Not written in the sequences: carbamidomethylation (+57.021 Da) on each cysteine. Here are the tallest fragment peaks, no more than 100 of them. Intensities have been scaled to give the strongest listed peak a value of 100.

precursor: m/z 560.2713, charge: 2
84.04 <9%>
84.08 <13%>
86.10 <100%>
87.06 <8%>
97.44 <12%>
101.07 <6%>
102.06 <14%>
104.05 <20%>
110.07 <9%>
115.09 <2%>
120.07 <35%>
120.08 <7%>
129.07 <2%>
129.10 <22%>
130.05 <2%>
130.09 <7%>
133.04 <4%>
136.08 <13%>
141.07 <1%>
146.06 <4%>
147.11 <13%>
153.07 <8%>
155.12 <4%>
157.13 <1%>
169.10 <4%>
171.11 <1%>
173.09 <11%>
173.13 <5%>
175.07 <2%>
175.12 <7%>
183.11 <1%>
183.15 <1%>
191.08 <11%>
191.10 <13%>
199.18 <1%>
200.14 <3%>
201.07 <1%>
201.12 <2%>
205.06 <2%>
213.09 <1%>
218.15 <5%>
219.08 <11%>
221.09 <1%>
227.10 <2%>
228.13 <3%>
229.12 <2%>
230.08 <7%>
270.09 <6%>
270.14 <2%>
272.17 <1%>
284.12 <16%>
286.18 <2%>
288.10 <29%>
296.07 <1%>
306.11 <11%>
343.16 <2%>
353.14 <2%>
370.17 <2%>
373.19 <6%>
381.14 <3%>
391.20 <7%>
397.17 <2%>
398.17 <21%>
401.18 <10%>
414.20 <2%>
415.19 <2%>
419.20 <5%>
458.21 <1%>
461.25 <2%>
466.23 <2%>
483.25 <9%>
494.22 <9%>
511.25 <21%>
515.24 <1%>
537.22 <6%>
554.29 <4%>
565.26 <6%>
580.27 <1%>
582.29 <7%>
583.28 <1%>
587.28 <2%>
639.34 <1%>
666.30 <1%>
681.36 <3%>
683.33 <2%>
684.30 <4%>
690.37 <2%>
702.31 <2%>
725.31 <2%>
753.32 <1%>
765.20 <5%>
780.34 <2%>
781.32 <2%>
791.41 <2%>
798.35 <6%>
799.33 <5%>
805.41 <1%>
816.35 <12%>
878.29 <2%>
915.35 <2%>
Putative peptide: MSSLPADNLAT (prob. 0.99)
Theoretical neutral mass: 1118.5278 Da
Share of listed intensity explained: 62%
Bonds covered: 8 of 10
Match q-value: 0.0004
Taxon: Mus musculus
Measured neutral mass: 1118.528 Da
Fragment annotation:
86.10 → imm(L/I)
87.06 → imm(N)
102.06 → y1-H2O
104.05 → imm(M)
120.07 → y1
169.10 → int. PA
173.09 → y2-H2O
173.13 → int. SL-CO
175.07 → int. SS
183.11 → int. SL-H2O
191.08 → a2
191.10 → y2
200.14 → int. NL-CO
201.07 → b2-H2O
201.12 → int. SL
219.08 → b2
228.13 → int. NL
230.08 → int. DN
284.12 → int. PAD
286.18 → y3-H2O
288.10 → b3-H2O
306.11 → b3
343.16 → int. DNL
391.20 → a4
398.17 → int. PADN
401.18 → b4-H2O
414.20 → int. ADNL
419.20 → b4
511.25 → int. PADNL
515.24 → y5-H2O
582.29 → int. PADNLA
587.28 → b6
683.33 → y7-H2O
684.30 → b7-H2O
702.31 → b7
798.35 → b8-H2O
799.33 → b8-NH3
816.35 → b8

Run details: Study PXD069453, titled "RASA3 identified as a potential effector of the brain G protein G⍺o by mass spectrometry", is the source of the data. The sample derives from Mus musculus. Conditions of this sample: material: whole brain lysate immunoprecipitate; treatment: anti-Gαo IP, GTPγS; dose: 100 µM nucleotide; extract: gel plug in-gel tryptic digest. Proteins were digested with trypsin. Precursors were fragmented using HCD; instrument: Q Exactive Plus.